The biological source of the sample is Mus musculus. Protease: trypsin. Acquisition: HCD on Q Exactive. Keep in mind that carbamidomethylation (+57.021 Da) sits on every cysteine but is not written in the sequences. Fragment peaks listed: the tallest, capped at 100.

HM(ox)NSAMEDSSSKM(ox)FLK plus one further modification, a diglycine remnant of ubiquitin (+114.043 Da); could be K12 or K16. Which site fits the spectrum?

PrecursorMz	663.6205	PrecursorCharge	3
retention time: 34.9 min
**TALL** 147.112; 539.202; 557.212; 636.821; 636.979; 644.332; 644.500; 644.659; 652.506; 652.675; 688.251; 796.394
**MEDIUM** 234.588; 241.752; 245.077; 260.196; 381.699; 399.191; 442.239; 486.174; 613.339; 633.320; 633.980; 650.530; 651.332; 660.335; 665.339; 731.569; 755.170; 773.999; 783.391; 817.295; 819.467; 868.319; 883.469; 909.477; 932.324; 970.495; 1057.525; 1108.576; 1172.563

The evidence from y1 at 147.112 and y2 at 260.196 fits K12 and not K16. Result: site K12, HM(ox)NSAMEDSSSK(gg)M(ox)FLK.

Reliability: high
Interpreted peaks:
  557.21 b5
  688.25 b6
  147.11 y1
  539.20 b5-H2O
  970.50 y7
  932.32 b8
  817.30 b7
  1057.53 y8
  1172.56 y9
  260.20 y2
  883.47 y6
  486.17 b4
  819.47 y6-CH4SO
  868.32 b8-CH4SO
  442.24 y6²⁺
  234.59 b4-H2O²⁺